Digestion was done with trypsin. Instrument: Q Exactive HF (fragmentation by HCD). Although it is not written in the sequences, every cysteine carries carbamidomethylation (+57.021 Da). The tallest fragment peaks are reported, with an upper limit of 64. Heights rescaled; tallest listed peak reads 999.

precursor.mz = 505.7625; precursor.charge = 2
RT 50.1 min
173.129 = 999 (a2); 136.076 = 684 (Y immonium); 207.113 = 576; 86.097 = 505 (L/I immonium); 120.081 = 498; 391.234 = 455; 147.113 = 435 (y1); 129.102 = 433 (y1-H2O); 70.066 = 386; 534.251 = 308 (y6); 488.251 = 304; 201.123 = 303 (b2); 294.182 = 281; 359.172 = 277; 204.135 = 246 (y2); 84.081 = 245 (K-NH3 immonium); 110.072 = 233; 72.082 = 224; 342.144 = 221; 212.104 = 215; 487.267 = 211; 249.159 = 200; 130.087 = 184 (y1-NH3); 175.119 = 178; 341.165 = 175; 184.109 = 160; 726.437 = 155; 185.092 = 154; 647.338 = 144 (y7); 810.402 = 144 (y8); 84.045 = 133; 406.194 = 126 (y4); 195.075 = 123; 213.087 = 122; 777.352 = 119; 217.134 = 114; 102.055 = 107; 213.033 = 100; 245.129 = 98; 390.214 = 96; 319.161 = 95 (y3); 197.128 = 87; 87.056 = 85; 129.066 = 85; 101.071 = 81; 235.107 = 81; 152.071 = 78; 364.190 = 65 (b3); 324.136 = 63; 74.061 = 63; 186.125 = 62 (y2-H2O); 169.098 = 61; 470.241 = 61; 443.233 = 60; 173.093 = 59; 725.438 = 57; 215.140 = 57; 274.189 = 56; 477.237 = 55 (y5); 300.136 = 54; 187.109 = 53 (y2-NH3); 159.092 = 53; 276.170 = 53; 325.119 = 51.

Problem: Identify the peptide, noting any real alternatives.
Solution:
1) SIYLGASDGK	0.99

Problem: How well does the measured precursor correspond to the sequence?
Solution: That is an error of +2.4 ppm, since the calculated m/z is 505.7613.

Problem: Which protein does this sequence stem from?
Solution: Ribosomal L1 domain-containing protein (CELE_F53F4.11, Q20720, Caenorhabditis elegans), residues 401 to 410.